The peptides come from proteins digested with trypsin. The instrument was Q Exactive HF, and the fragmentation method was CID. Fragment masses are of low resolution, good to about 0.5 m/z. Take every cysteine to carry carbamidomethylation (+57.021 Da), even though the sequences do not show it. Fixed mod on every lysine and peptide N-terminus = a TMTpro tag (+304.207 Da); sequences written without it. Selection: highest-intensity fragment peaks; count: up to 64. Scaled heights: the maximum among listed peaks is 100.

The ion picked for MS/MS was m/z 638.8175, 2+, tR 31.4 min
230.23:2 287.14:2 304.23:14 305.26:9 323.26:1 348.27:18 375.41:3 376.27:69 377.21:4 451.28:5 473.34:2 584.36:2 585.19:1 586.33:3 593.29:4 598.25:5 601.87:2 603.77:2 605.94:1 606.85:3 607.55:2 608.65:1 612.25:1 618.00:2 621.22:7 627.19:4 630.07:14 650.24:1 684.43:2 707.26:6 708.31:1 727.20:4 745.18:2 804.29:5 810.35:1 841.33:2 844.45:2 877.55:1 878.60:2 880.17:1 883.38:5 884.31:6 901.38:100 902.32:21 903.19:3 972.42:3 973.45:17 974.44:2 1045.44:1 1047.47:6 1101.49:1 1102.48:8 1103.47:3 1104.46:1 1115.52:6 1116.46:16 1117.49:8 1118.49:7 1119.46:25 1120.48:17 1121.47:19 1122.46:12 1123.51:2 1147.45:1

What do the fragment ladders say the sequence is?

The 2+ precursor ion, m/z 638.8175, has neutral mass 1275.620 Da.

Start at 19.018 (water plus a proton) and follow the y series from the C-terminus:
y2 304.23: +285.21 = perhaps E + R, or V + W (order unknown)
y4 593.29: +289.06 = perhaps C(+57.02) + E (order unknown)
y? 707.26: +113.97 = a mass that would fit N, or G + G
y? 804.29: +97.03 = P
y? 901.38: +97.09 = P
From the last y ion to the intact peptide (MH+): 375.25 = A with the terminal +304.21

b series (read from the N-terminus; start 1.007, a proton):
b1 376.27: +375.26 = A with the terminal +304.21
b? 684.43: +308.16 = unidentified residues
b? 844.45: +160.02 = C(+57.02)
b? 973.45: +129.00 = E
b? 1102.48: +129.03 = E
MH+ less water exceeds the last b ion by 156.14, corresponding to R

These singly charged ions give only part of the sequence: APP[gap 113.97]CEER.

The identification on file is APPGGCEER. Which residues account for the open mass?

- GG: calculated 114.043, observed 113.97
The whole peptide comes to 1275.620 Da, against 1275.620 measured.

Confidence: 0.99
Explained peaks: {"304.23": "y2+", "348.27": "a1+", "376.27": "b1+", "377.21": "b1+ M+1", "451.28": "y8++", "593.29": "y4+", "630.07": "precursor-H2O++", "684.43": "b5+", "707.26": "y6+", "708.31": "y6+ M+1", "804.29": "y7+", "844.45": "b6+", "883.38": "y8-H2O+", "884.31": "y8-NH3+", "901.38": "y8+", "902.32": "y8+ M+1", "973.45": "b7+", "974.44": "b7+ M+1", "1102.48": "b8+", "1103.47": "b8+ M+1"}